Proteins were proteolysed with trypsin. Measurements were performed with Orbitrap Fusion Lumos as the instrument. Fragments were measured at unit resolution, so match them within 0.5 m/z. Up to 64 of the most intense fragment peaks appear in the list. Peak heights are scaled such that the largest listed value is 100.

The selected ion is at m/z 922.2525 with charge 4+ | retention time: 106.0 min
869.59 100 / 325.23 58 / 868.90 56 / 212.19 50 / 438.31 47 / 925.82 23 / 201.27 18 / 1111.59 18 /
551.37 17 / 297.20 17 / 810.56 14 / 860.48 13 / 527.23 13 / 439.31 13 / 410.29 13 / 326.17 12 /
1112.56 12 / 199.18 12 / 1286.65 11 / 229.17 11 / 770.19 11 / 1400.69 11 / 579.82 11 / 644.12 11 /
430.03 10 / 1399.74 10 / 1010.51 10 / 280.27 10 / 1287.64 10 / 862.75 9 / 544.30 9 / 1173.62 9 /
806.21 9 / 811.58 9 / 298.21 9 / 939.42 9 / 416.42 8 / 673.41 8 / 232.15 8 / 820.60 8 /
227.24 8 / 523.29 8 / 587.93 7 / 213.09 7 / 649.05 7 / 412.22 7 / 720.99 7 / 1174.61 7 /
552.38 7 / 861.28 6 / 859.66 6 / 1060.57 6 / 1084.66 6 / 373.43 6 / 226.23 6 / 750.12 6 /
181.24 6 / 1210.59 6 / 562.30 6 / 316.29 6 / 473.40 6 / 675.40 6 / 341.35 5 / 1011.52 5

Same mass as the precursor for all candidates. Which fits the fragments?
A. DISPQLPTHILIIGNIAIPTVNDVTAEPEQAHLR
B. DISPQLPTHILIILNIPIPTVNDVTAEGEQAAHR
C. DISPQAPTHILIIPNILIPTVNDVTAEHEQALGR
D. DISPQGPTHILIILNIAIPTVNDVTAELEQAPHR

Answer C: DISPQAPTHILIIPNILIPTVNDVTAEHEQALGR.

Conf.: firm
Labelled peaks: 232.15 = y2, 416.42 = y4, 544.30 = y5, 673.41 = y6, 939.42 = y8, 1010.51 = y9, 1111.59 = y10, 1210.59 = y11, 770.19 = y14^2, 820.60 = y15^2, 868.90 = y16^2, 925.82 = y17^2, 229.17 = b2, 316.29 = b3, 1060.57 = b10, 1173.62 = b11, 1286.65 = b12, 644.12 = b12^2, 1399.74 = b13, 806.21 = b15^2, 862.75 = b16^2, 523.29 = b5-H2O, 201.27 = a2, 810.56 = y7 or b8, 1011.52 = y9 isotope, 1112.56 = y10 isotope, 1174.61 = b11 isotope, 1287.64 = b12 isotope, 1400.69 = b13 isotope